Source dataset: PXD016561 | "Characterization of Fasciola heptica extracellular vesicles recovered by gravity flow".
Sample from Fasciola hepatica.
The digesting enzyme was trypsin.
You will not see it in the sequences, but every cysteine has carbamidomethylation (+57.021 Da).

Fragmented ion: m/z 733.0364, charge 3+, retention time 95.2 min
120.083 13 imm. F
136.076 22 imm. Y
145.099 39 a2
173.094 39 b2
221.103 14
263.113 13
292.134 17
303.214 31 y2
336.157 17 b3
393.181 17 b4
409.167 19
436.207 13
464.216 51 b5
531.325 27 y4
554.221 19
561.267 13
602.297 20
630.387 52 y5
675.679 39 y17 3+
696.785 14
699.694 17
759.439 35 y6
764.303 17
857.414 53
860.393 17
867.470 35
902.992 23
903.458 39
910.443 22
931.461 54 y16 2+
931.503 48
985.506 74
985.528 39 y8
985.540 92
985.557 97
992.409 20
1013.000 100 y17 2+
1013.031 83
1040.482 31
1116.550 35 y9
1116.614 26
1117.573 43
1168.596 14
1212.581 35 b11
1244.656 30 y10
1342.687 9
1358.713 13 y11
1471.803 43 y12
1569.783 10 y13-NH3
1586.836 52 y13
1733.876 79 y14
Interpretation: TAYGAFDLNKMPEEVIDRK
Confidence in the match: 0.99
Lower-ranked matches: none in contention
Modifications: none; Chemical formula: C97H153N25O31S; Precursor mass error: -0.5 ppm; Matched intensity: 49%; Backbone bonds with an ion: 14 of 18; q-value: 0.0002; Organism: Fasciola hepatica